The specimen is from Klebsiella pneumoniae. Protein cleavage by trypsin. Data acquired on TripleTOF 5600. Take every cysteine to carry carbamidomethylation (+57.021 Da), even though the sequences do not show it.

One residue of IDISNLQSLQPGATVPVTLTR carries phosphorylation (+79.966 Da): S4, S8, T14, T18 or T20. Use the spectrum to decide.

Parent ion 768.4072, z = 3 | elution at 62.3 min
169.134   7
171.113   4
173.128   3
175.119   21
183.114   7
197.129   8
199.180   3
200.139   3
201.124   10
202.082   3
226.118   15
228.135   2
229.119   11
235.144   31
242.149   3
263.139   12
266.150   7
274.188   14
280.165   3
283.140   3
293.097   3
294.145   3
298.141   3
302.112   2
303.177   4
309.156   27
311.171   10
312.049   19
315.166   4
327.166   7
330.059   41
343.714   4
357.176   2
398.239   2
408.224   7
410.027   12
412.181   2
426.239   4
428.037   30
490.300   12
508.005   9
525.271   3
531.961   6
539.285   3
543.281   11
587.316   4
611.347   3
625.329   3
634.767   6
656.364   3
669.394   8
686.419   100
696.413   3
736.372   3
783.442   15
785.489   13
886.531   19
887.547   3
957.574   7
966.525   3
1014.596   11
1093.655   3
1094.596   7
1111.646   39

So it is S8: IDISNLQS[Phospho]LQPGATVPVTLTR. There is a fit between b5 at 543.281 and b6 at 656.364 and S8, and none between b5 at 543.281 and b6 at 656.364 and S4. Looking at y8 at 886.531, y10 at 1014.596 and y11 at 1111.646, the match is with S8, not with T14. Agreement with y6 at 686.419, y8 at 886.531 and y11 at 1111.646 is found for S8 but not for T18.

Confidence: very strong
Peak annotations: 686.42 is y6 | 1111.65 is y11 | 175.12 is y1 | 886.53 is y8 | 226.12 is int QP | 785.49 is y7 | 490.30 is y4 | 543.28 is b5 | 229.12 is b2 | 1014.60 is y10 | 201.12 is a2 | 197.13 is int VP | 669.39 is y6-NH3 | 1094.60 is b10-H3PO4 | 957.57 is y9 | 169.13 is int VP-CO | 327.17 is int PGAT | 343.71 is y6++ | 426.24 is int PGATV | 315.17 is int ISN | 656.36 is b6 | 283.14 is int QPG | 525.27 is b5-H2O | 242.15 is int LQ | 966.53 is b9-H3PO4 | 200.14 is int NL-CO | 611.35 is y12-H2O++ | 202.08 is int SN | 228.14 is int NL